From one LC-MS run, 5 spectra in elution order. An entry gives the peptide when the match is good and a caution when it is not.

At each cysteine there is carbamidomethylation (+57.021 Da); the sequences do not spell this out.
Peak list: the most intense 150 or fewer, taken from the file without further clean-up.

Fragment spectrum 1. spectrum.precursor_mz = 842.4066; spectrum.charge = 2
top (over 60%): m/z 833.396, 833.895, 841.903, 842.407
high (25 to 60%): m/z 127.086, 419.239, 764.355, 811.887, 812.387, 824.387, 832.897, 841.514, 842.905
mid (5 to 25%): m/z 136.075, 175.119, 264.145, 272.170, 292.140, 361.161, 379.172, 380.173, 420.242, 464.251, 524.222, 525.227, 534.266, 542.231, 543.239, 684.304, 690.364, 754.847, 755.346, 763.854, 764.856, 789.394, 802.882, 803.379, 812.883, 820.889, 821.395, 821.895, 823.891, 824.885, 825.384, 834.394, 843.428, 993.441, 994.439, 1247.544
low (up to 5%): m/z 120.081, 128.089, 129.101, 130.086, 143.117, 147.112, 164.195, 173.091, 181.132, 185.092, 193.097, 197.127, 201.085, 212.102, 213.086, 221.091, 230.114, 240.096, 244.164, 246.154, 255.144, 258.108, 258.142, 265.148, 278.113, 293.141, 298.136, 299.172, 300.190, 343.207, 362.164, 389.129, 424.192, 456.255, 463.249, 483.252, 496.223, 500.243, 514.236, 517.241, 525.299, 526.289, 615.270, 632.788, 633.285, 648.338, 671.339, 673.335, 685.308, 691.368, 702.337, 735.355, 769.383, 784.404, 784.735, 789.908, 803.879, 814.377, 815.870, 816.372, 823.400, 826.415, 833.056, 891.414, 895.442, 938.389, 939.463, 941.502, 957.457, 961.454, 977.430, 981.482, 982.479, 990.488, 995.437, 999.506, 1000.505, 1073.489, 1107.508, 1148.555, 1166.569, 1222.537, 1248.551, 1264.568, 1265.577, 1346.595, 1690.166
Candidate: GYGYSRPPDRDFPR selected as M+1 [high, 99%]
Labelled peaks:
mz,ion
842.407,prec 2+ M+1
833.396,prec-NH3 2+
841.903,prec 2+
833.895,prec-NH3 2+ M+1
832.897,prec-H2O 2+
419.239,y3
842.905,prec 2+ M+2
993.441,b9
690.364,y5
834.394,prec-NH3 2+ M+2
175.119,y1
684.304,b6
994.439,b9 M+1
272.170,y2
754.847,b13 2+
755.346,b13 2+ M+1
534.266,y4
420.242,y3 M+1
136.075,Imm-Y
1247.544,b11-NH3
982.479,y8-NH3
691.368,y5 M+1
1265.577,b11 M+1
1264.568,b11
685.308,b6 M+1
632.788,b11 2+
999.506,y8
517.241,y4-NH3
278.113,b3
981.482,y8-H2O
673.335,y5-NH3
995.437,b9 M+2
255.144,y2-NH3
193.097,a2
120.081,Imm-F
1000.505,y8 M+1
1248.551,b11-NH3 M+1
213.086,int. PD
633.285,b11 2+ M+1
185.092,int. PD-CO
221.091,b2

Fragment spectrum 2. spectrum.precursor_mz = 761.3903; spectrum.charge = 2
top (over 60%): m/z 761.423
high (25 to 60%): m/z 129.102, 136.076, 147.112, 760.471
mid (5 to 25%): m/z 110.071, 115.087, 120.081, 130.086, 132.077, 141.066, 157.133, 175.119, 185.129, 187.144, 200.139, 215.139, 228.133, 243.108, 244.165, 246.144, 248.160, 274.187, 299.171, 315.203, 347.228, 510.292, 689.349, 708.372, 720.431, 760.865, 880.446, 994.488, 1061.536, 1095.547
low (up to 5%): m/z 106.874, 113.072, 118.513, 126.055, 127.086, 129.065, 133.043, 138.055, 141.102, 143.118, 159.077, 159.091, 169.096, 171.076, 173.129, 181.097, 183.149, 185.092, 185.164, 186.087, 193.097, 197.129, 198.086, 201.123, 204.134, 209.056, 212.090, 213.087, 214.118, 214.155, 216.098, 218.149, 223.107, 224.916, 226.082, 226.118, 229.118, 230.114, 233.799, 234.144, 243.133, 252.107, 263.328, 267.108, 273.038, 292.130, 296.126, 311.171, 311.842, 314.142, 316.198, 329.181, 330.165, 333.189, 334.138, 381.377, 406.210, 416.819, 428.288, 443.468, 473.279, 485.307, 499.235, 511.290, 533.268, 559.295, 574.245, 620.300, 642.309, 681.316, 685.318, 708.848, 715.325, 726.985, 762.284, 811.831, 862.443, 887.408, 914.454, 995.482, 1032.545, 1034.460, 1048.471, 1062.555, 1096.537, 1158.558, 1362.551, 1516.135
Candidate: IANQTNCPLYVTK [high, 99%]
Labelled peaks:
mz,ion
136.076,Imm-Y
147.112,y1
129.102,y1-H2O
720.431,y6
248.160,y2
1095.547,y9
185.129,b2
157.133,a2
130.086,y1-NH3
347.228,y3
299.171,b3
510.292,y4
133.043,Imm-C(cam)
314.142,int. ANQ
862.443,y7-H2O

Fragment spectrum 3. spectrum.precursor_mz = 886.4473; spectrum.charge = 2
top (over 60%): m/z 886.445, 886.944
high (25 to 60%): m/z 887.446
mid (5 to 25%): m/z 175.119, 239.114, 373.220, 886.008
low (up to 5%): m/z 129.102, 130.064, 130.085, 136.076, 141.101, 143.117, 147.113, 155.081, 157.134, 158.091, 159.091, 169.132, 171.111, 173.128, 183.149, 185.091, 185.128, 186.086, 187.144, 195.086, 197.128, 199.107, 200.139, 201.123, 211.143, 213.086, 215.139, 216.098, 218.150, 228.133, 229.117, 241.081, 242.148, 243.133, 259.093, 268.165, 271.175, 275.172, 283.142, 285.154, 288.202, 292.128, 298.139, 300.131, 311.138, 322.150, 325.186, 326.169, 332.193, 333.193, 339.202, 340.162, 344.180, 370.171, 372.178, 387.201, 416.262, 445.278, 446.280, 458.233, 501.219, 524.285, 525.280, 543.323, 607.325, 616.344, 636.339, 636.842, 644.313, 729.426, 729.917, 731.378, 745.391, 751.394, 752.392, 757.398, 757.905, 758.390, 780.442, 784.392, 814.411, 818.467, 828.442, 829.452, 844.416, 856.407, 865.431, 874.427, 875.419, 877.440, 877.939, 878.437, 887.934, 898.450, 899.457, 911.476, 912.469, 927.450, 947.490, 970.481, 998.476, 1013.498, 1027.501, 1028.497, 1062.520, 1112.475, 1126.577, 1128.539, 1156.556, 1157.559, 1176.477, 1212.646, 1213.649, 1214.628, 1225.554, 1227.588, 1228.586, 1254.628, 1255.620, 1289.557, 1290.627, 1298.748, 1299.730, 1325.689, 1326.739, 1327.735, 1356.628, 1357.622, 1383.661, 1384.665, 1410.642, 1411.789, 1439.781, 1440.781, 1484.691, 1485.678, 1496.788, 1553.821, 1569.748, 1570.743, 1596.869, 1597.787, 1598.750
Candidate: (carb)-SELEQLRQEAEQLR [very low, 25%]
Labelled peaks:
mz,ion
886.445,prec 2+
886.944,prec 2+ M+1
887.446,prec 2+ M+2
175.119,y1
1356.628,b11
877.440,prec-H2O 2+
416.262,y3
877.939,prec-H2O 2+ M+1
1357.622,b11 M+1
616.344,y5
878.437,prec-H2O 2+ M+2
1156.556,b9
1597.787,b13
1157.559,b9 M+1
745.391,y6
1484.691,b12
1227.588,b10
158.091,y1-NH3
271.175,y2-NH3
288.202,y2
1028.497,b8 M+1
899.457,b7
1228.586,b10 M+1
1027.501,b8
856.407,y7-NH3

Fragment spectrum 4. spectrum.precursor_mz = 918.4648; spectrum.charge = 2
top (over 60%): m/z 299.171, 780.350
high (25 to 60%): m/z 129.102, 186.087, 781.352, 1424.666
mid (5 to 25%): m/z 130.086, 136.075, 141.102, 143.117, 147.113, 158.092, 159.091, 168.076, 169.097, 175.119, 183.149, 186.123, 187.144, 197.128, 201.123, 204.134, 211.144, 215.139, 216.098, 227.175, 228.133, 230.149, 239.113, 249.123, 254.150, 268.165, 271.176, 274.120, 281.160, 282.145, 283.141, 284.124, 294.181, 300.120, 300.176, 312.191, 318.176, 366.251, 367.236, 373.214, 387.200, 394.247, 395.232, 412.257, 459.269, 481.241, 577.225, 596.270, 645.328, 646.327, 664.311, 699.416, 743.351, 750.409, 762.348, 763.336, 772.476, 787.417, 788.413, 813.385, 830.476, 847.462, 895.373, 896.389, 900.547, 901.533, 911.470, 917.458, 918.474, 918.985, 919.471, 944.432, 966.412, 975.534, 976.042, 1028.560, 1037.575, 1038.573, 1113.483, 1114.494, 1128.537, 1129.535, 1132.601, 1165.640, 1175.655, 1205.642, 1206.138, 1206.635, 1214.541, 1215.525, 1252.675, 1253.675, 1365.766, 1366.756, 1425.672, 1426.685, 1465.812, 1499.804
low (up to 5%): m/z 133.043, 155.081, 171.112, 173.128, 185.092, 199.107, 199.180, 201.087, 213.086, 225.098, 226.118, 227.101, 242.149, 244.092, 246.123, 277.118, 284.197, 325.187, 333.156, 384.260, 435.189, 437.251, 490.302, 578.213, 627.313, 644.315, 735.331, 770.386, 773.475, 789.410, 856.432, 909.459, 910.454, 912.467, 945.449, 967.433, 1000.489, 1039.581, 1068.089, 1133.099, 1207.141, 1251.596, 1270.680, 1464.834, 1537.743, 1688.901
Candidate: not identified

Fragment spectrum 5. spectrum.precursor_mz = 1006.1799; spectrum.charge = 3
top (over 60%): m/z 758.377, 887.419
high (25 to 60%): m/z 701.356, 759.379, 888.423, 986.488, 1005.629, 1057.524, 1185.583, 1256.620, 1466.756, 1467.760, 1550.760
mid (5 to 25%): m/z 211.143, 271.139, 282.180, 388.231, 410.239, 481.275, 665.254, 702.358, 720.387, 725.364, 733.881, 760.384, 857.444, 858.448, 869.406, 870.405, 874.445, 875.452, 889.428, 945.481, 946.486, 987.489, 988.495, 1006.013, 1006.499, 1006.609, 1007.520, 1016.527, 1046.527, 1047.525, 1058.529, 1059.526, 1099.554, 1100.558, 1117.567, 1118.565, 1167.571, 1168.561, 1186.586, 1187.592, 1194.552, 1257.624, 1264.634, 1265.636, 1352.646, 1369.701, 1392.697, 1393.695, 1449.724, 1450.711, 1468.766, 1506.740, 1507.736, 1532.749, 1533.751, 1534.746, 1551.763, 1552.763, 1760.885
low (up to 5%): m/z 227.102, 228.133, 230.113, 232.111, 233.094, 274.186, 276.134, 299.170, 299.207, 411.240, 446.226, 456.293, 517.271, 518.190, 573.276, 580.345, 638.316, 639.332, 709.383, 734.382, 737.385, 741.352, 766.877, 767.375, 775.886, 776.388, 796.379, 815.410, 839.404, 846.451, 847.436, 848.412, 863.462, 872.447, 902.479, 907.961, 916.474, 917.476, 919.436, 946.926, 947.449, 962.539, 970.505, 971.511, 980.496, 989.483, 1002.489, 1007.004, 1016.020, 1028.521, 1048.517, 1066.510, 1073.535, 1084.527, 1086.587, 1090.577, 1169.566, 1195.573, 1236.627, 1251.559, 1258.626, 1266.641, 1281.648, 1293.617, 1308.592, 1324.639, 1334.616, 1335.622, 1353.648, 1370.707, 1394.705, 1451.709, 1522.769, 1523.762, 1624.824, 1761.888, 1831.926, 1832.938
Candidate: VVFDYLHATAFQGTPLAQAVEGPSENVR [high, 99%]
Labelled peaks:
mz,ion
758.377,y7
887.419,y8
986.488,y9
1057.524,y10
701.356,y6
1466.756,y14
759.379,y7 M+1
1185.583,y11
1550.760,b14
1256.620,y12
888.423,y8 M+1
1467.760,y14 M+1
987.489,y9 M+1
1551.763,b14 M+1
1532.749,b14-H2O
1058.529,y10 M+1
1533.751,b14-H2O M+1
1186.586,y11 M+1
1264.634,b11
1392.697,b12
945.481,b8
1117.567,b10
410.239,int. PLAQ
1257.624,y12 M+1
282.180,int. PLA
211.143,int. PL
1046.527,b9
1265.636,b11 M+1
1393.695,b12 M+1
702.358,y6 M+1
874.445,b7
1534.746,b14-H2O M+2
1449.724,b13
1552.763,b14 M+2
1099.554,b10-H2O
1118.565,b10 M+1
1168.561,y11-NH3
481.275,int. PLAQA
733.881,y14 2+
1468.766,y14 M+2
1047.525,b9 M+1
388.231,y3
869.406,y8-H2O
946.486,b8 M+1
1100.558,b10-H2O M+1
988.495,y9 M+2
760.384,y7 M+2
1187.592,y11 M+2
1016.527,b19 2+ M+1
271.139,int. AQA
875.452,b7 M+1
889.428,y8 M+2
1059.526,y10 M+2
1167.571,y11-H2O
1369.701,y13
725.364,b13 2+
1760.885,b16
870.405,y8-H2O M+1
1831.926,b17
1761.888,b16 M+1
741.352,y7-NH3
1832.938,b17 M+1
1169.566,y11-NH3 M+1
580.345,int. PLAQAV
1266.641,b11 M+2
1624.824,y16
1394.705,b12 M+2
734.382,y14 2+ M+1
846.451,a7
767.375,b14-NH3 2+
1370.707,y13 M+1
1258.626,y12 M+2
1028.521,b9-H2O
1522.769,a14
872.447,b16-NH3 2+
815.410,b15-H2O 2+
1016.020,b19 2+
274.186,y2
1523.762,a14 M+1
517.271,y4
737.385,b6
276.134,int. FQ
775.886,b14 2+
299.170,int. QAV
980.496,b18 2+
776.388,b14 2+ M+1
766.877,b14-H2O 2+
411.240,int. PLAQ M+1
916.474,b17 2+

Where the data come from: The sample was prepared from Mus musculus. Recorded for this sample: genotype: wild type. Proteins were proteolysed with trypsin. For these measurements the instrument was Q Exactive Plus and fragmentation was done by HCD.